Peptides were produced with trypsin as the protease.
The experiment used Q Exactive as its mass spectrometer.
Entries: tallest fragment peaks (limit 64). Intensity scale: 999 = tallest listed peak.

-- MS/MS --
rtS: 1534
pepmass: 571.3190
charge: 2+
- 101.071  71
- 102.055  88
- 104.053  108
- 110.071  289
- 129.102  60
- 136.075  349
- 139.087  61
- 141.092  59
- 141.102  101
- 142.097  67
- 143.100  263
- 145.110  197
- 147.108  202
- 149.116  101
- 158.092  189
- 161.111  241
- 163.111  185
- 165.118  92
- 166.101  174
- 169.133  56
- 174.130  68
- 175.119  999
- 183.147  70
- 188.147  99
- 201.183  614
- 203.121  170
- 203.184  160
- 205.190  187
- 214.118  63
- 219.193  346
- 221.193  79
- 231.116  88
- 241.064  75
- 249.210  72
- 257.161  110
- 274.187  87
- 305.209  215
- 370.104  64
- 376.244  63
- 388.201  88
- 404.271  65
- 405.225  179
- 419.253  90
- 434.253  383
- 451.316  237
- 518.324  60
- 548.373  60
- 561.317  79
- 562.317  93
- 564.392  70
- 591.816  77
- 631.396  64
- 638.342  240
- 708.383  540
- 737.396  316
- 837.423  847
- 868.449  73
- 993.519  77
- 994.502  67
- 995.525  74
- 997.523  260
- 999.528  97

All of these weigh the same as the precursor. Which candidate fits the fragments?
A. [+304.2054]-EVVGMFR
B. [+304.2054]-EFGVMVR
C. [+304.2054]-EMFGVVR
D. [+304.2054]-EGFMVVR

Option: B; peptide: [+304.2054]-EFGVMVR.

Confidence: 98%
Peak annotations: 175.119 y1, 708.383 y6, 434.253 b1, 638.342 b3, 305.209 whole tag, 158.092 y1-NH3, 405.225 y3, 257.161 y2-NH3, 104.053 imm. M, 562.317 precursor-H2O²⁺, 388.201 y3-NH3, 102.055 imm. E, 274.187 y2, 561.317 y5, 868.449 b5